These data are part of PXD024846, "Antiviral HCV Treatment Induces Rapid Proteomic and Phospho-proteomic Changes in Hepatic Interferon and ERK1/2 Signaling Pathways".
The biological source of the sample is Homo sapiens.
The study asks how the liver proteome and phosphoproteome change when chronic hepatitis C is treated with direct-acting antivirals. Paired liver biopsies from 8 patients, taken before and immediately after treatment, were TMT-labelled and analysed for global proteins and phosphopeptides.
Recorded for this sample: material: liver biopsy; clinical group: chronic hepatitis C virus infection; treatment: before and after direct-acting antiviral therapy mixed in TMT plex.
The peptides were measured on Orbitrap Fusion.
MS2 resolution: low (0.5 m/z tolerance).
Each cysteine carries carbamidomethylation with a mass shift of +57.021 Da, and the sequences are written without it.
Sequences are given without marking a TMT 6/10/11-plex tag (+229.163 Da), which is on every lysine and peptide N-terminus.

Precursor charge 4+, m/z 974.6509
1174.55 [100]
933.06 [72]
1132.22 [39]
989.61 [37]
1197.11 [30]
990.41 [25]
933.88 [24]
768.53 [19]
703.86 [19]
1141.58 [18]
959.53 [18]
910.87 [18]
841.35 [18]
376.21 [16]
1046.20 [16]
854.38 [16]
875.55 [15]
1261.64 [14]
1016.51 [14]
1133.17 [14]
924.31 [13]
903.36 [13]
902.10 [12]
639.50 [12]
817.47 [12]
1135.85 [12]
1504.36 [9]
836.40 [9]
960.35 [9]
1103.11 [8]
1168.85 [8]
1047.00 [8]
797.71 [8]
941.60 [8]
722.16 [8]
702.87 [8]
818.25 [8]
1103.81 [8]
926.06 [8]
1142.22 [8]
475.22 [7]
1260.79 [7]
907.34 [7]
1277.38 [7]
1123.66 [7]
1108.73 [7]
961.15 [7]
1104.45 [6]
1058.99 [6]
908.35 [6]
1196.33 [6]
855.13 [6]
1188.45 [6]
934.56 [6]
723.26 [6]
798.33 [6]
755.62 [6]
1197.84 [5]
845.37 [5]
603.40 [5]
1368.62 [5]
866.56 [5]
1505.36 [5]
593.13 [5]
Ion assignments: y_1 +K (376.21) | y_2 +V (475.22) | y_3 +Q (603.40) | y_10 2+ (702.87) | y_13 2+ +DDD (875.55) | y_14 2+ +D (933.06) | y_15 2+ +L (989.61) | y_16 2+ +L (1046.20) | y_17 2+ +D (1103.81) | y_18 2+ +G (1132.22) | y_19 3+ +E (798.33) | y_20 3+ +E (841.35) | y_27 3+ (1058.99) | b_3 +M(ox)ES (593.13) | b_4 +E (722.16) | b_6 +GG (836.40) | b_7 +A (907.34) | b_12 (1504.36) | b_13 2+ +E (817.47) | b_15 2+ +GD (903.36) | b_17 2+ +LL (1016.51) | b_11-H3PO4 (1277.38) | b_15-H3PO4 2+ (854.38) | b_16-H3PO4 2+ (910.87) | b_12 13C (1505.36)
Top hit: M(ox)ESEGGADDS(ph)AEEGDLLDDDDNEDRGDDQVK
ID confidence: 95%
Alternative assignments: none
Modified residues: oxidation on M1 and phosphorylation on S10 | Mass error: -1.1 ppm | Share of listed intensity explained: 43% | Cleavages seen: 16 of 30 | Measured neutral mass: 3894.574 Da